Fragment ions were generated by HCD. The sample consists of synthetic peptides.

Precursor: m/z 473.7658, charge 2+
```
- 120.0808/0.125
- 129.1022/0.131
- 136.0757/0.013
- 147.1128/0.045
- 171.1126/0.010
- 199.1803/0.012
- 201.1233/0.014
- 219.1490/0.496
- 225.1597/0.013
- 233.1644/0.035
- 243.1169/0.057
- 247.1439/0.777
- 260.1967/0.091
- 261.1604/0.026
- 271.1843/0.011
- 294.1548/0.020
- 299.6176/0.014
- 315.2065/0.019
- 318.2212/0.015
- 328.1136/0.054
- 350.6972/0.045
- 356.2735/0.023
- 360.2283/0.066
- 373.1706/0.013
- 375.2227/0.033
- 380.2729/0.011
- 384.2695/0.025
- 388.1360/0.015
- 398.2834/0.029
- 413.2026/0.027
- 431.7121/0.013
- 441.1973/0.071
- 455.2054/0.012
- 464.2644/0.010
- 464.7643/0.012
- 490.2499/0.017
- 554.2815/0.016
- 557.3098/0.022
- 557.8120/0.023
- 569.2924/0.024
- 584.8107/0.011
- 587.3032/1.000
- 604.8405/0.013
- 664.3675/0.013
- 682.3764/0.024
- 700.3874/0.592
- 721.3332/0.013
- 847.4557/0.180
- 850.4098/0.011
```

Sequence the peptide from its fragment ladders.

In neutral form, the 2+ precursor at m/z 473.7658 has a mass of 945.517 Da.

y ions read from the C-terminal end; the starting point is water plus a proton (19.018):
y1 147.1128: +128.0950 = K
y2 260.1967: +113.0839 = L/I
y3 375.2227: +115.0260 = D
y4 490.2499: +115.0272 = D
y5 587.3032: +97.0533 = P
y6 700.3874: +113.0842 = L/I
y7 847.4557: +147.0683 = F
Remainder from the last y ion to MH+: 99.07 = V

The b-ion series, read from the N-terminus, with a start of 1.007 (one proton):
b2 247.1439: +246.1366 = a mass that would fit F + V
b3 360.2283: +113.0844 = L/I

VFIPDDLK is the matched peptide, and its calculated mass is 945.517 Da. Note that the steps do not separate L from I.

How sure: secure
Ion assignments: 587.3032 -> y5, 247.1439 -> b2, 700.3874 -> y6, 219.1490 -> a2, 847.4557 -> y7, 129.1022 -> y1-H2O, 120.0808 -> Imm-F, 260.1967 -> y2, 441.1973 -> int. IPDD, 360.2283 -> b3, 328.1136 -> int. PDD, 350.6972 -> y6^2, 147.1128 -> y1, 233.1644 -> int. FI-CO, 375.2227 -> y3, 261.1604 -> int. FI, 569.2924 -> y5-H2O, 682.3764 -> y6-H2O, 294.1548 -> y5^2, 490.2499 -> y4, 464.7643 -> precursor-H2O^2